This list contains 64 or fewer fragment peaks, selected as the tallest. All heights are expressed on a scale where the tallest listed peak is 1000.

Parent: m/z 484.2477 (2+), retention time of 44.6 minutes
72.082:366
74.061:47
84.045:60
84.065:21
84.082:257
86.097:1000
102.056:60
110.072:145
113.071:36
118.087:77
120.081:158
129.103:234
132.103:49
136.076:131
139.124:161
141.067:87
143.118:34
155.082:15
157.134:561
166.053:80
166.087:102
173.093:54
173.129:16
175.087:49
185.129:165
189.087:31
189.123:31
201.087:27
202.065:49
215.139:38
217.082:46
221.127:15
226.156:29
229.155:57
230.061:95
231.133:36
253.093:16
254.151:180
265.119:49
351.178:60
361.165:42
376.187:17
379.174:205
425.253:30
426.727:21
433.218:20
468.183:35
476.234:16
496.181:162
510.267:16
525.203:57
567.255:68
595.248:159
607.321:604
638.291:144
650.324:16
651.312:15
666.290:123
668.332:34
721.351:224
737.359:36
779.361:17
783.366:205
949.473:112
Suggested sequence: ALDQDHVAV
Assignment confidence: 0.99
Elemental formula: C41H66N12O15
Matched intensity: 41%
Bonds covered: 5 of 8
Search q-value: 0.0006
Protein: Nucleolar protein 11 (NOL11, Q9H8H0)
Organism: Homo sapiens
Residues the ladder does not order: A1-L2, Q4-D5, H6-V7
Annotated peaks:
- imm. V, 72.082
- imm. Q-NH3, 84.045
- imm. L/I, 86.097
- imm. H, 110.072
- y1, 118.087
- a2, 157.134
- b2, 185.129
- y2, 189.123
- y4, 425.253
- int. DQDH, 496.181
- y6-H2O, 650.324
- y6-NH3, 651.312
- y6, 668.332
- b7, 779.361
- y7, 783.366

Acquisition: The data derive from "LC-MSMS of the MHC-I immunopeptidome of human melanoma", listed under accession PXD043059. Taxonomy: Homo sapiens. Sample details: extract: MHC class I immunoprecipitated peptides. No enzymatic digestion preceded the measurement of these peptides. Instrument | orbitrap.